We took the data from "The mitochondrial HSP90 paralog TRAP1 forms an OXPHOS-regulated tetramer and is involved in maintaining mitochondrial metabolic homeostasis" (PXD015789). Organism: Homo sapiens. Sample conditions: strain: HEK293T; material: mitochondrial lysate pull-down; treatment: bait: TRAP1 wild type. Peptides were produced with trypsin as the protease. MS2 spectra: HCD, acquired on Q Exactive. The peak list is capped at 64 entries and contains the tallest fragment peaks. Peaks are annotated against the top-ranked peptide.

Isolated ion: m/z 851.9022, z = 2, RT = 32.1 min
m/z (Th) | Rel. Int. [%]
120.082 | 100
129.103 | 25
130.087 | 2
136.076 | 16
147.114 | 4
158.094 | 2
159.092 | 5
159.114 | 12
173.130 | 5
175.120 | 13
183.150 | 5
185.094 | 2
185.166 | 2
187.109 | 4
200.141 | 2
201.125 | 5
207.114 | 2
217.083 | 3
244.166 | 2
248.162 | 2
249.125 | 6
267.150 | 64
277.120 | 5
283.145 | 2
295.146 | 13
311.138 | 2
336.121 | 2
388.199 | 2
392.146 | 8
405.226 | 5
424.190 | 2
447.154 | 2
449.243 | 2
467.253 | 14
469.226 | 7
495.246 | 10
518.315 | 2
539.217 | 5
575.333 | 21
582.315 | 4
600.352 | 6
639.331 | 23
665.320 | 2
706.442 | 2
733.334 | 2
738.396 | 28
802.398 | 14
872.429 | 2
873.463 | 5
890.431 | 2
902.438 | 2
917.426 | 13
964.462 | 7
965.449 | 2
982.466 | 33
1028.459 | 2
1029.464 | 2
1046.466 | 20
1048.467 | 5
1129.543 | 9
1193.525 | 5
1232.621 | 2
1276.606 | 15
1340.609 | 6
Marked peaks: {"120.082": "imm(F)", "982.466": "y8-CH4SO", "738.396": "y6-CH4SO", "639.331": "y5", "575.333": "y5-CH4SO", "1046.466": "y8", "136.076": "imm(Y)", "1276.606": "y10-CH4SO", "802.398": "y6", "917.426": "y7", "175.120": "y1", "1129.543": "y9-CH4SO", "392.146": "int(FED)", "469.226": "y3", "1340.609": "y10", "1193.525": "y9", "405.226": "y3-CH4SO", "539.217": "int(FFED)", "582.315": "y4", "424.190": "int(FFE)", "336.121": "int(DYG)", "1029.464": "y8-H2O 13C", "1028.459": "y8-H2O", "158.094": "y1-NH3", "207.114": "a2", "518.315": "y4-CH4SO"}
Peptide candidates:
* YAKFFEDYGLFM(ox)R	0.99
Mods: oxidation on M12; Molecular formula: C82H111N17O21S; Calculated mass: 1701.7861 Da; Error: +2.2 ppm; Bond coverage: 9 of 12; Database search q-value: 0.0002; Protein: Heat shock protein 75 kDa, mitochondrial (TRAP1, Q12931); Position in protein: 437-449; Protein's organism: Homo sapiens; Order taken from the database: Y1-K3, F11-M12